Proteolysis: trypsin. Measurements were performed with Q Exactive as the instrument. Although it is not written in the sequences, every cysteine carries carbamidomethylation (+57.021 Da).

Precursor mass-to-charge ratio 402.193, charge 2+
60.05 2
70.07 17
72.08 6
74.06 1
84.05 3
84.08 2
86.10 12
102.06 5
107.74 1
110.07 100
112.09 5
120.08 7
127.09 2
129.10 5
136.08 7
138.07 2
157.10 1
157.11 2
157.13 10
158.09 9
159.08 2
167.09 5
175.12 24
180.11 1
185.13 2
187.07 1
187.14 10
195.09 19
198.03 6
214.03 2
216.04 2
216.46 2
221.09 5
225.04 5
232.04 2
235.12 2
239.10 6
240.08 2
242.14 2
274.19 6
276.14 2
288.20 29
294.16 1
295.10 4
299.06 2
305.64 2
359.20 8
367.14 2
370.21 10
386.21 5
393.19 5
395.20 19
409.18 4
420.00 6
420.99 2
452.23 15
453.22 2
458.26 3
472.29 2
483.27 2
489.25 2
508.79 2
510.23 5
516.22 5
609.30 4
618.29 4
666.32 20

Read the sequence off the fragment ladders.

Taking the precursor at m/z 402.193 with its charge of 2+, we get a neutral mass of 802.371 Da.

y series, C-terminal residue first, counted from water plus a proton (19.018):
y1 175.12: +156.10 = R
y3 395.20: +220.08 = a gap that fits G + Y (order open)
y4 510.23: +115.03 = D
y5 609.30: +99.07 = V
y6 666.32: +57.02 = G
Step from the final y ion to the whole peptide (MH+): 137.06 = H

Series: b; read from: N-terminus; start: a proton (1.007):
b2 195.09: +194.08 = a gap that fits G + H (order open)
b3 294.16: +99.07 = V
b4 409.18: +115.02 = D
Delta (MH+ - H2O - last b): 376.19 = a gap (residues unknown)

Combined: HGVD[gap 220.08]R. These steps give only the mass of each gap.

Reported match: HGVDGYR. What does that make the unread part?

220.08 Da is GY, whose residues add up to 220.085.
Calculated mass 802.372 Da; observed 802.371 Da.

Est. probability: 99%
Peak assignments:
175.12: y1
395.20: y3
510.23: y4
609.30: y5
666.32: y6
195.09: b2
294.16: b3
409.18: b4
157.11: y1-H2O
158.09: y1-NH3
276.14: b3-H2O
167.09: a2
393.19: precursor-H2O^2
129.10: internal GV-CO
157.10: internal GV
72.08: immonium V
110.07: immonium H
112.09: immonium R-NH3
136.08: immonium Y